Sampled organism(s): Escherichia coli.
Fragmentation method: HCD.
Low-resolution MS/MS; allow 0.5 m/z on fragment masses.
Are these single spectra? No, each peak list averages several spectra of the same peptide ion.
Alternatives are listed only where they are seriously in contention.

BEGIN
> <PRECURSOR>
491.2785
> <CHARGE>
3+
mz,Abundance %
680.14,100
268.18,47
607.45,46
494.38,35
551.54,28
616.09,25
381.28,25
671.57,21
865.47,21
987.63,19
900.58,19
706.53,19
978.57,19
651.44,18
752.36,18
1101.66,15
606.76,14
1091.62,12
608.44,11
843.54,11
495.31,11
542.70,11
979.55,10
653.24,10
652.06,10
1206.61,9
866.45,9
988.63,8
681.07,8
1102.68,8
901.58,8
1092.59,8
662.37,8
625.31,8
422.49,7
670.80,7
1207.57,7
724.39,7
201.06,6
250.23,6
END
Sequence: IGAENSGHVILL[Label:13C(6)]DK
ID confidence: secure
Modified residues: a heavy SILAC label on L12 | Backbone bonds with an ion: 11 of 13 | Source protein: Phosphoglucosamine mutase (glmM, P31120) | Organism: Escherichia coli | Order not fixed by the main ion series: L12-K14
Peak identities:
m/z 381.28: y3
m/z 422.49: y7++
m/z 494.38: y4
m/z 495.31: y4 13C
m/z 551.54: y10++
m/z 607.45: y5
m/z 608.44: y5 13C
m/z 616.09: y11++
m/z 651.44: y12++
m/z 670.80: y13-H2O++
m/z 680.14: y13++
m/z 706.53: y6
m/z 843.54: y7
m/z 865.47: b9
m/z 866.45: b9 13C
m/z 900.58: y8
m/z 901.58: y8 13C
m/z 978.57: b10
m/z 979.55: b10 13C
m/z 987.63: y9
m/z 988.63: y9 13C
m/z 1091.62: b11
m/z 1092.59: b11 13C
m/z 1101.66: y10
m/z 1102.68: y10 13C